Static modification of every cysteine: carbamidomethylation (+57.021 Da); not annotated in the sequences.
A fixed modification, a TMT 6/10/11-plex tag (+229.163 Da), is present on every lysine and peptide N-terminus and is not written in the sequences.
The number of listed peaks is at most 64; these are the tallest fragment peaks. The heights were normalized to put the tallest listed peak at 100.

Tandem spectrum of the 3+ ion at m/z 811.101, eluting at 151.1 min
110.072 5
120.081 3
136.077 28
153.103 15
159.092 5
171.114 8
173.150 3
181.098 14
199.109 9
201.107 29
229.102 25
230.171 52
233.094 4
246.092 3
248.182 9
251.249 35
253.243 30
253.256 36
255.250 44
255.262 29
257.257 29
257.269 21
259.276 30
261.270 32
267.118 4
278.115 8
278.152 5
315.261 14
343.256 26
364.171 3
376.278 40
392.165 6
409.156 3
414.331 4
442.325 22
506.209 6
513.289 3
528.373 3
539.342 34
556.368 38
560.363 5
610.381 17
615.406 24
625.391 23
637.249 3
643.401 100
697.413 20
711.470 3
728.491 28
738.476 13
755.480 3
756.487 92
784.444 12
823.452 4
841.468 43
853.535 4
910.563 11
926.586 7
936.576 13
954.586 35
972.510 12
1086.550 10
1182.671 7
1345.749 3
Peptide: LVNSLPTPMYNMGSSAYK
Confidence: 0.99
Formula: C103[13C]8H177N23[15N]2O31S2
Calculated mass: 2430.2693 Da
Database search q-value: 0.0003
Neutral mass: 2430.281 Da
Order not shown by the fragments: P8-M9
Fragment annotation: 643.40 -> b4 | 756.49 -> b5 | 230.17 -> whole tag | 841.47 -> y6 | 376.28 -> y1 | 556.37 -> b3 | 954.59 -> b7 | 539.34 -> y2 | 201.11 -> internal-PM-CO | 728.49 -> a5 | 136.08 -> imm(Y) | 343.26 -> b1 | 229.10 -> internal-PM | 615.41 -> a4 | 625.39 -> b4-H2O | 442.33 -> b2 | 697.41 -> y4 | 610.38 -> y3 | 315.26 -> a1 | 181.10 -> internal-PT-H2O | 738.48 -> b5-H2O | 936.58 -> b7-H2O | 784.44 -> y5 | 972.51 -> y7 | 1086.55 -> y8 | 199.11 -> internal-PT | 278.12 -> internal-YN | 171.11 -> internal-PT-CO | 1182.67 -> b9 | 926.59 -> a7 | 506.21 -> internal-PMYN | 392.17 -> internal-PMY | 853.54 -> b6 | 414.33 -> a2 | 823.45 -> y6-H2O | 528.37 -> a3 | 246.09 -> internal-NM | 409.16 -> internal-MYN | 1345.75 -> b10 | 637.25 -> internal-PMYNM

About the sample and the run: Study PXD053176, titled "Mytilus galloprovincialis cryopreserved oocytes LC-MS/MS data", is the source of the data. The sample was obtained from Mytilus galloprovincialis. Experimental condition: material: oocytes; multiplexed conditions: seawater control, DMSO 1.5 M, ethylene glycol 1.5 M, each cryoprotectant with flash freezing or monitored slow freezing; fraction: 8. The digestion used trypsin. Spectrometer: LTQ Orbitrap Elite.